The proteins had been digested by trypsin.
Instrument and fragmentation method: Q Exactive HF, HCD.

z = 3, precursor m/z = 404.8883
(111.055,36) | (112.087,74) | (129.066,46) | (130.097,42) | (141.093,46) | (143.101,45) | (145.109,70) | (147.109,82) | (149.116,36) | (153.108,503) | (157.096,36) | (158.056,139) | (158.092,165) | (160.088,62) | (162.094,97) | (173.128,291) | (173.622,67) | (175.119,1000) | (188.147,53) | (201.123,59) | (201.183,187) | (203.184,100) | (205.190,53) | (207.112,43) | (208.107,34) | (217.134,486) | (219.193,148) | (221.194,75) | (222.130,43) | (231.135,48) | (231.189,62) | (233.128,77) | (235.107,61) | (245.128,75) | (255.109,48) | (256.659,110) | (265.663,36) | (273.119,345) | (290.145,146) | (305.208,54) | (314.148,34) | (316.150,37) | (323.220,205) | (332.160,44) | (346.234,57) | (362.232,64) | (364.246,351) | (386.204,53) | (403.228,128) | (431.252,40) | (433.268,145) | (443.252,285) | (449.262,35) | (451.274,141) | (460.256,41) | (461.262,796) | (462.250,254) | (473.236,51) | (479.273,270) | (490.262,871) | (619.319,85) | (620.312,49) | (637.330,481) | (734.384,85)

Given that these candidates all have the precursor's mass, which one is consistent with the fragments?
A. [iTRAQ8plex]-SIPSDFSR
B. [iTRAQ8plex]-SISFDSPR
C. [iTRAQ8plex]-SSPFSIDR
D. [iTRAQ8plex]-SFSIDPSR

C. For the b and y ions, the match counts are 1 for A, 1 for B, 7 for C and 1 for D.

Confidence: confident
Matched peaks:
175.119	y1
290.145	y2
403.228	y3
490.262	y4
637.330	y5
734.384	y6
479.273	b2
158.092	y1-17
273.119	y2-17
386.204	y3-17
473.236	y4-17
619.319	y5-18
461.262	b2-18
364.246	a1
173.128	int SI-28
201.123	int SI
207.112	int FS-28
217.134	int PF-28
235.107	int FS
245.128	int PF
314.148	int SPF-18
316.150	int SID
332.160	int SPF
112.087	imm R-17